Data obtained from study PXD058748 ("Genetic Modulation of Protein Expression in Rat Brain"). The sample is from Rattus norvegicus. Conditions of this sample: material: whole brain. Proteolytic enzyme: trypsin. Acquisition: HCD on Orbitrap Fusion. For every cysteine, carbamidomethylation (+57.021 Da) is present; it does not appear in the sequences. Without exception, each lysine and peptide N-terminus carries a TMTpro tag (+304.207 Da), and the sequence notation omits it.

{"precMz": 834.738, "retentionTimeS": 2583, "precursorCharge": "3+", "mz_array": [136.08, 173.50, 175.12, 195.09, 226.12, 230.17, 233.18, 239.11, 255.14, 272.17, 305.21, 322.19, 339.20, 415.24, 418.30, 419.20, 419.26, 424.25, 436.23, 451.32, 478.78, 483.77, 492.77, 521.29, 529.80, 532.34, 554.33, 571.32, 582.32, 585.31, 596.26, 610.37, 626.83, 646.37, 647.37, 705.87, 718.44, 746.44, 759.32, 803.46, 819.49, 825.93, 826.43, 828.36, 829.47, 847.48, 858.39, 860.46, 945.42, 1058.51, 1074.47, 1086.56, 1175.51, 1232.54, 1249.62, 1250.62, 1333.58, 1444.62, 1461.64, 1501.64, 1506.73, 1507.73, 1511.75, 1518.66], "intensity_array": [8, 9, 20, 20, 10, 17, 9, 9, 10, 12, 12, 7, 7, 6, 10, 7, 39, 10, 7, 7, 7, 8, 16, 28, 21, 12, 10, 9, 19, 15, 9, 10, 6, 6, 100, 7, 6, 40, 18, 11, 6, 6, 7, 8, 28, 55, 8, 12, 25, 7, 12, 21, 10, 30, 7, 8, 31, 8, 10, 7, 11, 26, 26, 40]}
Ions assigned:
ion	m/z
y(1) +R	175.12
y(2) +F	322.19
y(3) +N	436.23
y(4) +C	596.26
y(5) +Y	759.32
y(6) +V	858.39
y(7) +S	945.42
y(8) +E	1074.47
y(9) +T	1175.51
y(10) +G	1232.54
y(11) +T	1333.58
y(12) +Q	1461.64
y(13) +G	1518.66
y(14)^2 +H	828.36
b(2) +GG	419.26
b(3) +L	532.34
b(4) +D	647.37
b(5) +V	746.44
b(6) +T	847.48
b(7)^2 +H	492.77
b(8)^2 +G	521.29
b(9)^2 +Q	585.31
y(3)-NH3	419.20
y(12)-NH3	1444.62
y(13)-NH3	1501.64
b(6)-H2O	829.47
b(7)-H2O^2	483.77
b(10)-H2O^2	626.83
b(12)-H2O^2	705.87
a(5)	718.44
a(6)	819.49
int(HG)	195.09
int(TH)	239.11
immonium Y	136.08
tag ion	305.21
Leading candidate: GGLDVTHGQTGTESVYCNFR [99%]
Mods: only the fixed ones | Chemical formula: C100[13C]7H165N29[15N]2O36S | Calculated mass: 2501.1930 Da | Explained intensity: 67% | Cleavages seen: 18 of 19 | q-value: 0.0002 | Precursor neutral mass: 2501.192 Da | Residues the ladder does not order: G1-G2
Looks chimeric with: NYPESYPQLPR [z=2] - y(2) 272.17, b(2) 582.32, y(5) 610.37, y(7) 860.46, b(6) 1058.51, y(9) 1086.56, y(10) 1249.62